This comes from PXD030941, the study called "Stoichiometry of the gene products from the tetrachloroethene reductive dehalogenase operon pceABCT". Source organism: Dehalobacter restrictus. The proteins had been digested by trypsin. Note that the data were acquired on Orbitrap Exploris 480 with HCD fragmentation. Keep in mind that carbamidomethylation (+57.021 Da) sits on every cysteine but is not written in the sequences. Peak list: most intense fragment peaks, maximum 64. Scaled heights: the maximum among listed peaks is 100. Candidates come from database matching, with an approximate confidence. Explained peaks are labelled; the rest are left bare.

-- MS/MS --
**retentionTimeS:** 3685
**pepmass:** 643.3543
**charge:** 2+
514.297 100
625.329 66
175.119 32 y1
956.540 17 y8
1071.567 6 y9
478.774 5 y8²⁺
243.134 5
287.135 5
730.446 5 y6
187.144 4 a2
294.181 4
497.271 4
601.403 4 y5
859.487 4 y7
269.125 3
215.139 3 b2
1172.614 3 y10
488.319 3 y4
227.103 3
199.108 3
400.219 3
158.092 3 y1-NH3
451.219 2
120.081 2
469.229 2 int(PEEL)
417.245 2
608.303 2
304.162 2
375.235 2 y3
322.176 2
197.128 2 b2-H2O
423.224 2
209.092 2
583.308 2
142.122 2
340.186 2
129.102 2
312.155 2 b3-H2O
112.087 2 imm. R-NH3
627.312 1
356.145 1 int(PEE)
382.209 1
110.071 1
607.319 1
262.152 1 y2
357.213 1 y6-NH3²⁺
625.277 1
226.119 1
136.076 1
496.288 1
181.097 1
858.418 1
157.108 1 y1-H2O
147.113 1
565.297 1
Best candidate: ITDPEELIISR 99%
Modified residues: none
Monoisotopic mass: 1284.6925 Da
Intensity explained: 30%
Source protein: RNA polymerase sporulation sigma factor SigH (sigH, A0A857DFN5)
Residues: 142-152
Protein's organism: Dehalobacter restrictus
Order not fixed by the main ion series: none